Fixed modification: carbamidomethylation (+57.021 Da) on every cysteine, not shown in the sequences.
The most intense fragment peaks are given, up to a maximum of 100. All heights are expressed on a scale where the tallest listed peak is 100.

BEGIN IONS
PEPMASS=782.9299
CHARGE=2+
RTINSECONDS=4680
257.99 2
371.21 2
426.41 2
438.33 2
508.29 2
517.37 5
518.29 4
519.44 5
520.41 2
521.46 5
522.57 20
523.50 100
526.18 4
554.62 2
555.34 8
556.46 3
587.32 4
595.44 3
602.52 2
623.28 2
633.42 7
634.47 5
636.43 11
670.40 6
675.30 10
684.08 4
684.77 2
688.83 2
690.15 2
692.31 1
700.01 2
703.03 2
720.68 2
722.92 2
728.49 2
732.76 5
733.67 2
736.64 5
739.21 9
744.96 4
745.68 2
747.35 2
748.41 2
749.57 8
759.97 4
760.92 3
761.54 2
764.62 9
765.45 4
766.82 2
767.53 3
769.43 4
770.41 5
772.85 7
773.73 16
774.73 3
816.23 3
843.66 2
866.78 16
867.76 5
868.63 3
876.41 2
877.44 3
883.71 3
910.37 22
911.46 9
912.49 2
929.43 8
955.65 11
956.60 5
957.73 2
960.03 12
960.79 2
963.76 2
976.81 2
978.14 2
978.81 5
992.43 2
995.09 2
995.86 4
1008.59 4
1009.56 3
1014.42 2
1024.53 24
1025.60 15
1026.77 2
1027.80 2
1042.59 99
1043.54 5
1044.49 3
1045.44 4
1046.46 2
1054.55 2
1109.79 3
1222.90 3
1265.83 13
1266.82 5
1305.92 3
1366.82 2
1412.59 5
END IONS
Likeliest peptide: ENVIMTQILPCIK[Label:13C(6)]
Probability: 99%
Mods: a heavy SILAC label on K13 | Precursor error: -0.5 ppm | Cleavages seen: 6 of 12 | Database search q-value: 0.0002 | Neutral mass: 1563.845 Da | Order taken from the database: E1-I4, P10-K13
Peaks accounted for: 523.50 = y4, 587.32 = b5, 636.43 = y5, 670.40 = b6-18, 749.57 = y6, 773.73 = parent-18^2, 877.44 = y7, 929.43 = b8, 1024.53 = b9-18, 1042.59 = b9, 1043.54 = b9+i, 1109.79 = y9

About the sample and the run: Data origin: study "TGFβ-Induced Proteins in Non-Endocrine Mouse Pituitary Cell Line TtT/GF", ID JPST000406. The sample was prepared from Mus musculus. Sample conditions: strain: TtT/GF; material: cultured cells; silac mix: vehicle (light) and SB431542 TGFβ receptor I inhibitor (heavy); fraction: fraction 21. Peptides were produced with trypsin as the protease. Source instrument: LTQ Orbitrap. The fragment scans are low resolution (about ±0.5 m/z).